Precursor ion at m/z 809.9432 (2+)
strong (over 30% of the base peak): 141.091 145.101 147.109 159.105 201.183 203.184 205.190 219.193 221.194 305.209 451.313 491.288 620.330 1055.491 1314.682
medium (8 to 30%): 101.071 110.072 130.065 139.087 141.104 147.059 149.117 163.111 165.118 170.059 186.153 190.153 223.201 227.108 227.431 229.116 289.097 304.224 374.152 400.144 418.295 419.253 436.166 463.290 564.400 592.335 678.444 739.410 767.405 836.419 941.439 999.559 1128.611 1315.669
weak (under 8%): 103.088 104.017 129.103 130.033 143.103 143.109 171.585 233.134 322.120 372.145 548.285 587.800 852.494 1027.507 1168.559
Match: (+304.21)-WEFC(+71.04)NLK(+304.21)
Match confidence: probable
Also possible: -
Modifications: an iTRAQ 8-plex tag on the N-terminus, propionamide on C4 and an iTRAQ 8-plex tag on K7 | Molecular formula: C61[13C]14H115N17[15N]2O18S | Calculated monoisotopic mass: 1617.8799 Da | Error: -4.9 ppm | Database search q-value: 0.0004 | From protein: Plasminogen (PLG, Q7M323) | Position in protein: 110-116 | Residues whose order the peaks leave open: none
Fragment ions: [(436.166, "int. FC(+71.04)N"), (451.313, "y1+"), (463.290, "a1+"), (491.288, "b1+"), (564.400, "y2+"), (592.335, "a2+"), (620.330, "b2+"), (678.444, "y3+"), (739.410, "a3+"), (767.405, "b3+"), (852.494, "y4+"), (941.439, "b4+"), (999.559, "y5+"), (1055.491, "b5+"), (1128.611, "y6+"), (1168.559, "b6+")]

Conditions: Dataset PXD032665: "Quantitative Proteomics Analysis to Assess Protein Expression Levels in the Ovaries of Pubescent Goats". Sample: Capra hircus. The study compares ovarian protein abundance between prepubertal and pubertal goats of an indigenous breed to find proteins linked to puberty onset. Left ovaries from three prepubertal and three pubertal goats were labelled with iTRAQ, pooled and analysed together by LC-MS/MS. enzyme=trypsin. Measurements were performed with Q Exactive HF as the instrument.